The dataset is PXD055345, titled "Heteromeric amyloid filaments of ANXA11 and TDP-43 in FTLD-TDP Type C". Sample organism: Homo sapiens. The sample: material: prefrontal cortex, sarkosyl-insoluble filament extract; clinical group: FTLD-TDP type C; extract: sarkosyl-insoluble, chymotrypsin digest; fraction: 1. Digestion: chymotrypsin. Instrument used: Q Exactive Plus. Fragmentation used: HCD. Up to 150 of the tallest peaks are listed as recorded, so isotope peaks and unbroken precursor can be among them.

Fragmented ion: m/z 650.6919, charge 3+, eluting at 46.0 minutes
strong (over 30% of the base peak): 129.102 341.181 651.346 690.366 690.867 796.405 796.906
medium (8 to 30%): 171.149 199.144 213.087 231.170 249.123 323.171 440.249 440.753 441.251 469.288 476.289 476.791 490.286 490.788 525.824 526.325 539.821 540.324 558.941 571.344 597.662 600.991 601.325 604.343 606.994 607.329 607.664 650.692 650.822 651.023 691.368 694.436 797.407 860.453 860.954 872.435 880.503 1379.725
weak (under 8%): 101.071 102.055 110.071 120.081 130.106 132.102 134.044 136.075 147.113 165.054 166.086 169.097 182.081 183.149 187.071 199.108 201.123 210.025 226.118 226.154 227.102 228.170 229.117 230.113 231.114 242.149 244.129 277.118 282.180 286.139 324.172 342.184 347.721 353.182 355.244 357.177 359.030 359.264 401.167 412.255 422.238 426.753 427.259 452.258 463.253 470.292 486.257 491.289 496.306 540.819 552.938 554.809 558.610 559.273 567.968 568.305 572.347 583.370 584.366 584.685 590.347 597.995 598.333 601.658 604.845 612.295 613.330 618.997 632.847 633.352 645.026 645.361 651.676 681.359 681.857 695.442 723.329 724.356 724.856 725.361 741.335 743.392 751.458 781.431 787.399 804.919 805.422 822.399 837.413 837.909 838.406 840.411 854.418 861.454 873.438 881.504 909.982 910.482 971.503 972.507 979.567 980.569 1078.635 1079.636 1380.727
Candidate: VVRNPKGEVVEGDPDKVL, 0.99
Calculated monoisotopic mass: 1949.0582 Da
Share of listed intensity explained: 56%
Backbone bonds with an ion: 14 of 17
Protein: Mitochondrial import inner membrane translocase subunit TIM44 (TIMM44, O43615)
Residues: 400-417
Observed mass: 1949.054 Da
Stretches of unproven order: P5-K6, P14-D15
Peak assignments:
b13++: 690.366
b13++ isotope: 690.867
b15++: 796.405
b15++ isotope: 796.906
int. PDK: 341.181
b9++: 490.286
int. PDKV: 440.249
y5: 571.344
b15++ 2nd isotope: 797.407
b13++ 2nd isotope: 691.368
prec+++: 650.692
b16++: 860.453
prec+++ isotope: 651.023
a2: 171.149
b10++: 539.821
b4: 469.288
b6: 694.436
b16++ isotope: 860.954
y2: 231.170
int. DP: 213.087
int. PDKV isotope: 441.251
b11++: 604.343
b9++ isotope: 490.788
b8: 880.503
b13: 1379.725
y8: 872.435
b10++ isotope: 540.324
b2: 199.144
b11++ isotope: 604.845
b16++ 2nd isotope: 861.454
int. DK: 244.129
y9: 971.503
b9: 979.567
b13 isotope: 1380.727
y1: 132.102
y5 isotope: 572.347
b3: 355.244
int. PDK isotope: 342.184
int. EV: 229.117
b10: 1078.635
y3: 359.264
int. GEV: 286.139
y7: 743.392
b12++ isotope: 633.352
b13-H2O++: 681.359
y9 isotope: 972.507
b8 isotope: 881.504
int. EV-CO: 201.123
b6++: 347.721
immonium E: 102.055
int. GE: 187.071
b12++: 632.847
b6 isotope: 695.442
b4 isotope: 470.292
y8 isotope: 873.438
b17++: 909.982
int. VEGD: 401.167
b17++ isotope: 910.482
y8-H2O: 854.418
b13-H2O++ isotope: 681.857
b9 isotope: 980.569
b7: 751.458
b15-H2O++: 787.399
b9++ 2nd isotope: 491.289
b10 isotope: 1079.636
int. PK: 226.154
int. KV: 228.170
y9++: 486.257
b4-NH3: 452.258